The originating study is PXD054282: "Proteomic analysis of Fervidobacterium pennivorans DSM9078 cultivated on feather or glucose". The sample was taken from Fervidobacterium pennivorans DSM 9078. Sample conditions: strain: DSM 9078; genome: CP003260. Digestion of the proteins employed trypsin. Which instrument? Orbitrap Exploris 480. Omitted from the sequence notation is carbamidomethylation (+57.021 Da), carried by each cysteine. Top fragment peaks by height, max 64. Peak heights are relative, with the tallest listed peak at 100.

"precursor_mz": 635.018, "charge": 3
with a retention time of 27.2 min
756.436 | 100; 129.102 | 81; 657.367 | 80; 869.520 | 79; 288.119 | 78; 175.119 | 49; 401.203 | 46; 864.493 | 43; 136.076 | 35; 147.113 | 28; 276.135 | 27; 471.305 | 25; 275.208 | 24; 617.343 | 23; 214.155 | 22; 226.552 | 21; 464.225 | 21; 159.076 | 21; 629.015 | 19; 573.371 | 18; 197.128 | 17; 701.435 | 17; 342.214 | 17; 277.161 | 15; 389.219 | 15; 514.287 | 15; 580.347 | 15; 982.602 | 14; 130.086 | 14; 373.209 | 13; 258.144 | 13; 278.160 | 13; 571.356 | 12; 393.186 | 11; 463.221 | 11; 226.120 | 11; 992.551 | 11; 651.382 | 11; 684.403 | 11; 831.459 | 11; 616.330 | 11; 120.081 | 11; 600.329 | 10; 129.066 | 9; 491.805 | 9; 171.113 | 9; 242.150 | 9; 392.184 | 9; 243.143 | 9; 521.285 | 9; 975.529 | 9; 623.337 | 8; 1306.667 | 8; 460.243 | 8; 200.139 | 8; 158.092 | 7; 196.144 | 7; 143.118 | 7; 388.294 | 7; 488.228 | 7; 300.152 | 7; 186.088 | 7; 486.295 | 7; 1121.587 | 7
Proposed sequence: QLNKIANEQYQNAIKK
How sure: 99%
Runners-up: none close
Elemental formula: C83H139N25O26
Share of listed intensity explained: 30%
Species: Fervidobacterium pennivorans
Neutral mass: 1902.032 Da
Interpreted peaks: 129.10 -> y1-H2O, 130.09 -> y1-NH3, 136.08 -> Y immonium, 147.11 -> y1, 214.16 -> a2, 242.15 -> b2, 275.21 -> y2, 388.29 -> y3, 573.37 -> y5, 580.35 -> b5-NH3, 629.02 -> precursor-H2O^3, 651.38 -> b6-NH3, 684.40 -> y6-NH3, 701.44 -> y6, 831.46 -> y14^2, 864.49 -> y7, 975.53 -> y8-NH3, 992.55 -> y8, 1121.59 -> y9, 1306.67 -> y11